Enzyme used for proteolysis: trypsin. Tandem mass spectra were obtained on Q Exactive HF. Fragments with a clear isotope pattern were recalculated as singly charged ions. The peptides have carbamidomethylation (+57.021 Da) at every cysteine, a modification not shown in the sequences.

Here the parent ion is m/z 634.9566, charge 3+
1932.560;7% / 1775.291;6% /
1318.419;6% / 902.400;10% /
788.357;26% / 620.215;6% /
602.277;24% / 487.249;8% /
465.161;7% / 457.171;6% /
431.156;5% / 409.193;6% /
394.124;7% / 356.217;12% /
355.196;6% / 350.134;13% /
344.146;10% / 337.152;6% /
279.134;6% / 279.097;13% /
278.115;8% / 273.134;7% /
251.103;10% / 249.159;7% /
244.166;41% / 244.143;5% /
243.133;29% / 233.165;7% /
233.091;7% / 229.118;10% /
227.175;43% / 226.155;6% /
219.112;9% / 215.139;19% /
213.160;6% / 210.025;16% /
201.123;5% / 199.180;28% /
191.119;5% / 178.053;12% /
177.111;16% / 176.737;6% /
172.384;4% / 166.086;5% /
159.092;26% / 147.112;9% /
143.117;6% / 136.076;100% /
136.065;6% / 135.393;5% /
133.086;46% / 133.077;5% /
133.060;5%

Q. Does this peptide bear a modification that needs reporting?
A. No modifications to list.

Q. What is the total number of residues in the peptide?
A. 15 residues.

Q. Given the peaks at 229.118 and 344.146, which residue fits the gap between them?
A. The residue mass of aspartate (D) is 115.027, which matches the gap of 115.028.

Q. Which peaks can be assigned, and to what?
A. y1+ (147.112); y2+ (244.166); y4+ (487.249); y5+ (602.277); y6+ (788.357); y7+ (902.400); b2+ (229.118); b3+ (344.146); y2-H2O+ (226.155); y3-H2O+ (355.196); a2+ (201.123); internal DYA (350.134); internal DDY (394.124); internal DDYA (465.161); imm. Y (136.076); imm. W (159.092)

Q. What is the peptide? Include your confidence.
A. LDDYAFLYNWDNEPK
P(correct): 99%
Other contenders: n/a

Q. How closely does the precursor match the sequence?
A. The error is +0.4 ppm relative to the theoretical m/z of 634.9563.